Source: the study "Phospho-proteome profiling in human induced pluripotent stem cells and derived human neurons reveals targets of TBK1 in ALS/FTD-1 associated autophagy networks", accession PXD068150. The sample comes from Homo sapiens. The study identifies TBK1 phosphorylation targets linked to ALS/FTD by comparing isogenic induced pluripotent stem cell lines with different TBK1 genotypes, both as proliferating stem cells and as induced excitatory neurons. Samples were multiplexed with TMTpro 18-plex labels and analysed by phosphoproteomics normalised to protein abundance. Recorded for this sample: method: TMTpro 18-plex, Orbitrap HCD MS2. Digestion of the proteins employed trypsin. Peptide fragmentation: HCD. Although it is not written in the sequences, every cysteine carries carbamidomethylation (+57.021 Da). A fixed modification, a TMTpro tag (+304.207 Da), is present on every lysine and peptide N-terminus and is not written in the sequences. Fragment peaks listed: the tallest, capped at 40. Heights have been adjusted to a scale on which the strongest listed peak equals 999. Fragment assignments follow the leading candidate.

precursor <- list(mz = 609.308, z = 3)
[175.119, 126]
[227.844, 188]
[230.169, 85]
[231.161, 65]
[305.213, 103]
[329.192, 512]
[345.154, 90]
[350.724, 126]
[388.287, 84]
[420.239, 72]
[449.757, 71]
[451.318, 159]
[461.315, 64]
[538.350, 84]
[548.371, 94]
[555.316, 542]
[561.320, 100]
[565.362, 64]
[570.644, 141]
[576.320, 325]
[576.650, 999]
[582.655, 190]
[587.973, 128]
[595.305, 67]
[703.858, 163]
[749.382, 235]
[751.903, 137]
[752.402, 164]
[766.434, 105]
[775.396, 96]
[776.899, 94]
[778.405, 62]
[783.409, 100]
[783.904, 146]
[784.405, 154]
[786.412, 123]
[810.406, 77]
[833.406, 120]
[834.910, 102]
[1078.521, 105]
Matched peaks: b(1)++ (231.161), whole tag (305.213), b(4)-H3PO4++ (350.724), y(1) (451.318), b(1) (461.315), y(2) (565.362), prec-H3PO4+++ (576.650), prec-CH4SO+++ (587.973), y(4) (766.434)
Peptide call: RAVS(ph)M(ox)DNSNK (confidence 99%)
Mods: phosphorylation on S4 and oxidation on M5 | Calculated monoisotopic mass: 1824.9050 Da | Matched intensity: 28% | Bond coverage: 4 of 9 | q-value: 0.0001 | Source protein: Forkhead box protein O3 (FOXO3, O43524) | Location: 250-259 | Protein's organism: Homo sapiens | Neutral mass: 1824.902 Da